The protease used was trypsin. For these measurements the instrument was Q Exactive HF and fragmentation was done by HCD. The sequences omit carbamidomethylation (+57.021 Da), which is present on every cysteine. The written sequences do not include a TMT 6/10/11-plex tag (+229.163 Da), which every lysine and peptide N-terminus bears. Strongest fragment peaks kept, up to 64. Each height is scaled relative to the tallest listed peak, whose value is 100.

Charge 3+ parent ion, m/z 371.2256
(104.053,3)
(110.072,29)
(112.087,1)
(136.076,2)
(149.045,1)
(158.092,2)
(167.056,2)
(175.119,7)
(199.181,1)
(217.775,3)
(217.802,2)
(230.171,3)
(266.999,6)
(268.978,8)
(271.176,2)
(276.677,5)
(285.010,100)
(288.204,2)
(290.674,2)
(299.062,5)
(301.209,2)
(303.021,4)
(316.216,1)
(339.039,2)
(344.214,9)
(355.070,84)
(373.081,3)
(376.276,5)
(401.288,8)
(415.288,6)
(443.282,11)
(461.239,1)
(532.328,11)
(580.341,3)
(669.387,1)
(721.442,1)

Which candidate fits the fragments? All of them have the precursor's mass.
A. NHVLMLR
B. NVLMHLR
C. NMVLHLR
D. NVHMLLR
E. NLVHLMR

Answer: D (NVHMLLR).

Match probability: 99%
What each peak is:
mz,ion
110.072,imm(H)
443.282,b(2)
532.328,y(4)
344.214,b(1)
401.288,y(3)
175.119,y(1)
415.288,a(2)
104.053,imm(M)
230.171,intact tag
580.341,b(3)
290.674,b(3)^2+
288.204,y(2)
271.176,y(2)-17
158.092,y(1)-17
112.087,imm(R-17)
669.387,y(5)
316.216,a(1)